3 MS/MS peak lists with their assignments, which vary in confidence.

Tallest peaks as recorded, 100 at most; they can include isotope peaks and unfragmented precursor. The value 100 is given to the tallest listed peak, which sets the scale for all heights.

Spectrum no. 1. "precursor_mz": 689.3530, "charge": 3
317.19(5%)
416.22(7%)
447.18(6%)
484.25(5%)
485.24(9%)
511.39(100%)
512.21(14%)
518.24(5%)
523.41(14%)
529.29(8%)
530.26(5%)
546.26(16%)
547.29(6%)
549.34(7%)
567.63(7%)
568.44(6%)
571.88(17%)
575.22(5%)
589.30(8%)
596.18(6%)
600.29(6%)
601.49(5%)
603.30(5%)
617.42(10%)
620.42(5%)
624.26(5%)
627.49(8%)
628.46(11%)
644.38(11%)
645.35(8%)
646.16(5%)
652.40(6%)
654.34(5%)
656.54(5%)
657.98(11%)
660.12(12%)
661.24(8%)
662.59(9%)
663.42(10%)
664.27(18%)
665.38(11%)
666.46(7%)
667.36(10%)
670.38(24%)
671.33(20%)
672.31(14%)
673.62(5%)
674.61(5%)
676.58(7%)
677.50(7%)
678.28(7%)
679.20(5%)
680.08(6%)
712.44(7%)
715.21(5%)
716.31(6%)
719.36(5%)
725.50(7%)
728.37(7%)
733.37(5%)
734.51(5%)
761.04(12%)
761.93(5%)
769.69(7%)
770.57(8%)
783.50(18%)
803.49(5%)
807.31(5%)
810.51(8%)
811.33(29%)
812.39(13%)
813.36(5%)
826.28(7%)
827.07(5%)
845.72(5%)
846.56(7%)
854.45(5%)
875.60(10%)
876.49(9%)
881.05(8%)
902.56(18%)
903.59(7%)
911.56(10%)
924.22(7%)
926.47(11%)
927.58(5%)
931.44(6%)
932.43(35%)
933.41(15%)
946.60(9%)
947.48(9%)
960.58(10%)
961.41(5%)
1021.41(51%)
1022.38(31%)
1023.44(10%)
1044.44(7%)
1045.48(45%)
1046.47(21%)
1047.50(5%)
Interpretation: YVLAVAADQ(deam)LPLFDELC(cam)K
Probability correct: 95%
Runners-up: none
Mods: deamidation on Q9 and carbamidomethylation on C17
Bonds covered: 10 of 17
Neutral mass: 2065.037 Da
Fragment assignments:
y5: 664.27
y6: 811.33
y8: 1021.41
y8++: 511.39
y13++: 761.04
y16++: 902.56
b4: 447.18
b5: 546.26
b6: 617.42
b9: 932.43
b10: 1045.48
b10++: 523.41
b11++: 571.88
b12++: 628.46
b17++: 960.58
b7-H2O: 670.38
a6: 589.30
b5 isotope: 547.29
y6 isotope: 812.39
b9 isotope: 933.41
y8 isotope: 1022.38
b10 isotope: 1046.47

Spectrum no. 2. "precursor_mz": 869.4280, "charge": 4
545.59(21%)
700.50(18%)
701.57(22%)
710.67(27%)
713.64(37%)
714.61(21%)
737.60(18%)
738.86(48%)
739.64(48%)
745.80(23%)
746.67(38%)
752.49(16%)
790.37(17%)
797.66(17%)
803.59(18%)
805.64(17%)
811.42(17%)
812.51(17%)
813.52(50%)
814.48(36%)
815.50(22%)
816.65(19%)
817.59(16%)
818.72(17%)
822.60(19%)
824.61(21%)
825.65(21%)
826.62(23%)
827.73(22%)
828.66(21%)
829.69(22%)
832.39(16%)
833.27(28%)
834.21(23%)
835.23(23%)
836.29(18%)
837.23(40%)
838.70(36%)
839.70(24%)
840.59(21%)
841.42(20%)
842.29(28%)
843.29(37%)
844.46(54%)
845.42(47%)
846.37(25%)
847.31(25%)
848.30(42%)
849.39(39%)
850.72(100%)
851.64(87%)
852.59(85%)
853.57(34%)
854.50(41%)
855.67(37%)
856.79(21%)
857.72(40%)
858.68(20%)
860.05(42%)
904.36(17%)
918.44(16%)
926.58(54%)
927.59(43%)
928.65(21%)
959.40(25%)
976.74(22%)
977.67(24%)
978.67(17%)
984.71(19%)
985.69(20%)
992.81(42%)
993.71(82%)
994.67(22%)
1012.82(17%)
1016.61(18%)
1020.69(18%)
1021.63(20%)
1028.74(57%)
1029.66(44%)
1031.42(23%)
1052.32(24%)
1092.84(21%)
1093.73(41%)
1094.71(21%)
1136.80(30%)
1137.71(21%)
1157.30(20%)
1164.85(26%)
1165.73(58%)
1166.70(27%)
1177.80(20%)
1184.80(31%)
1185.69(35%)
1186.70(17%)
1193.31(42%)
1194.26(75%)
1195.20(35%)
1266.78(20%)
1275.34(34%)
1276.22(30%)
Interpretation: unassigned
Neutral mass: 3473.683 Da

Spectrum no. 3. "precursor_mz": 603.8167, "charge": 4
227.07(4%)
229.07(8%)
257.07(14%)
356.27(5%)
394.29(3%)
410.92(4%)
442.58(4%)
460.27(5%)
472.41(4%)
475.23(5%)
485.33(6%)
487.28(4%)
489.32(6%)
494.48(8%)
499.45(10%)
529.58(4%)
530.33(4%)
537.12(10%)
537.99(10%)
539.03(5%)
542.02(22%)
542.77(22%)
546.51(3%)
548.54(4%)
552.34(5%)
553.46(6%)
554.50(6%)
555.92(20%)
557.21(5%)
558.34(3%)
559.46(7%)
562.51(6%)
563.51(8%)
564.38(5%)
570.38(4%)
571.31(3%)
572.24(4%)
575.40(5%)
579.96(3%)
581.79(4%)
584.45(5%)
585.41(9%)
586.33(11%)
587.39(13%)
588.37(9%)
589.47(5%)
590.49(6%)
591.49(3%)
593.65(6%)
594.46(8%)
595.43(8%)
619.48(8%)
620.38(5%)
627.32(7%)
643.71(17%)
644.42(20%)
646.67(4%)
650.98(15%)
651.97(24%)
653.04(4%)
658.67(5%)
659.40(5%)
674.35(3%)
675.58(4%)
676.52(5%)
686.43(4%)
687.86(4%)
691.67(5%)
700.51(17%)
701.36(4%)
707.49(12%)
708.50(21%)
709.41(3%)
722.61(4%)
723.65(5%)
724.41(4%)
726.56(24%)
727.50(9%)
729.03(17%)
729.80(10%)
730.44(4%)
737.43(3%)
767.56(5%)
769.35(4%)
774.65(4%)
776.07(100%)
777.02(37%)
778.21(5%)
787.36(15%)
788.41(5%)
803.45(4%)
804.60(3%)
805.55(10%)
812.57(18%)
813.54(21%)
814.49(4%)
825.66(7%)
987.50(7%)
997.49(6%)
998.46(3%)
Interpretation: LLLSEAC(cam)P(ox)LILDYHVALDNAR
Probability correct: 30%
Runners-up: LLLSEAC(cam)PLILDYH(ox)VALDNAR [20%]; another sequence or form [50%]
Too few site-determining ions to place the modification firmly.
Neutral mass: 2411.238 Da
Fragment assignments (first sequence):
y4: 475.23
y6: 659.40
y10++: 587.39
y11++: 643.71
y12++: 700.51
y14++: 813.54
y14+++: 542.77
b6: 627.32
b7: 787.36
b7 isotope: 788.41

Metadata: The study profiles the proteome of Salmonella enterica serovar Typhimurium cells infected with the giant phage SPN3US. It compares them with an uninfected culture at 20 minutes post infection. Each sample's gel lane was cut into six slices that were analysed separately. Cells pelleted and boiled in SDS buffer; SDS-PAGE with six gel slices per lane; TCEP reduction, iodoacetamide alkylation, trypsin digestion; label-free HPLC-ESI-MS/MS on an LTQ Orbitrap Velos Pro. The peptides result from digestion with trypsin. The data come from LTQ Orbitrap Velos. Low-resolution MS/MS; allow 0.5 m/z on fragment masses.